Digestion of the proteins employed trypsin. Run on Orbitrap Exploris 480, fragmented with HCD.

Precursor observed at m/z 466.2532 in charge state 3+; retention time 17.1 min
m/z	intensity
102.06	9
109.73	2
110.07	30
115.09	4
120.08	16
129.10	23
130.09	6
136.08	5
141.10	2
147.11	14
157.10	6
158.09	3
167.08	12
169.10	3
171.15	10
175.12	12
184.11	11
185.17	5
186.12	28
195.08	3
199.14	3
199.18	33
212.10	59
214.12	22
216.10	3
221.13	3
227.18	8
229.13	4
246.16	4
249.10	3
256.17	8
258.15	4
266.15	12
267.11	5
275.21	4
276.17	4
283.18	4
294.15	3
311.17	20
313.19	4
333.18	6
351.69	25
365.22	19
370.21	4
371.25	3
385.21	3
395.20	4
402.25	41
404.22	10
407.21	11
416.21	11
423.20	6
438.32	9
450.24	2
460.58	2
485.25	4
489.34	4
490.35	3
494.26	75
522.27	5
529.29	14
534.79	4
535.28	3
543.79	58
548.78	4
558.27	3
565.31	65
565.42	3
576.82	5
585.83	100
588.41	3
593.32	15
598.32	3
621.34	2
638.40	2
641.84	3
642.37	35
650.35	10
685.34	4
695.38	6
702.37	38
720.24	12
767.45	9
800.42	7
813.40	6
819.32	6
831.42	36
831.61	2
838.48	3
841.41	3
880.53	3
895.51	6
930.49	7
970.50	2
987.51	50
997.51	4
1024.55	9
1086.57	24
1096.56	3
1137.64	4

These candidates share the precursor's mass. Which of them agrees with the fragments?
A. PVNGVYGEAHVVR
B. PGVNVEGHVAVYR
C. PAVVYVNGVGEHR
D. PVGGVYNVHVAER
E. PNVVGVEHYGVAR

The answer is E, PNVVGVEHYGVAR.

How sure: confident, 99%
Peak assignments: 102.06 E immonium; 110.07 H immonium; 129.10 internal VG-CO; 136.08 Y immonium; 157.10 internal VG; 158.09 y1-NH3; 171.15 internal VV-CO; 175.12 y1; 184.11 a2; 186.12 internal NV-CO; 195.08 b2-NH3; 199.14 internal VV; 212.10 b2; 214.12 internal NV; 229.13 y2-NH3; 246.16 y2; 249.10 internal EH-H2O; 256.17 internal VVG; 267.11 internal EH; 283.18 a3; 294.15 b3-NH3; 311.17 b3; 313.19 internal NVV; 351.69 y6++; 370.21 internal NVVG; 385.21 internal VGVE; 402.25 y4; 407.21 y7-H2O++; 416.21 y7++; 423.20 internal GVEH; 450.24 b5-NH3; 460.58 precursor-NH3+++; 485.25 y9-H2O++; 494.26 y9++; 534.79 y10-H2O++; 535.28 y10-NH3++; 543.79 y10++; 565.31 y5; 593.32 y11++; 641.84 y12-NH3++; 650.35 y12++; 685.34 y6-NH3; 695.38 b7; 702.37 y6; 831.42 y7; 930.49 y8; 987.51 y9; 1086.57 y10